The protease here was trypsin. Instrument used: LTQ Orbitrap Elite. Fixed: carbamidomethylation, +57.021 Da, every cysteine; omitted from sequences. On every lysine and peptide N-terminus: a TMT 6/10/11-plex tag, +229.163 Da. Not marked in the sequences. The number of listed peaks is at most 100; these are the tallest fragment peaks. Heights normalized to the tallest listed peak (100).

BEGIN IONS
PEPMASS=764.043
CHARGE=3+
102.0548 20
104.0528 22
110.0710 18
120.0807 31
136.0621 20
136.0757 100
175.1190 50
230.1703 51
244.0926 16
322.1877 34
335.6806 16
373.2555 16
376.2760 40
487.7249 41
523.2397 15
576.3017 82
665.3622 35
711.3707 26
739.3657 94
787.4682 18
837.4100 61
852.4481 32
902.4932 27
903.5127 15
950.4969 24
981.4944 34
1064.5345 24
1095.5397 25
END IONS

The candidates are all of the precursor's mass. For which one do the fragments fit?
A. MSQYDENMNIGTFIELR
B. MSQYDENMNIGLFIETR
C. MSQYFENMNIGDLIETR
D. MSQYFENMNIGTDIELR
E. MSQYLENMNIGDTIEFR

E, which is MSQYLENMNIGDTIEFR. Matches (b and y ions) = 3 for A, 4 for B, 3 for C, 3 for D and 11 for E.

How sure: 99%
Annotation:
imm E 102.0548
imm M 104.0528
imm F 120.0807
imm Y 136.0757
y_1 175.1190
whole tag 230.1703
int(EN) 244.0926
y_2 322.1877
b_3 576.3017
y_5 665.3622
a_4 711.3707
b_4 739.3657
y_7 837.4100
b_5 852.4481
y_8 950.4969
b_6 981.4944
y_9 1064.5345
b_7 1095.5397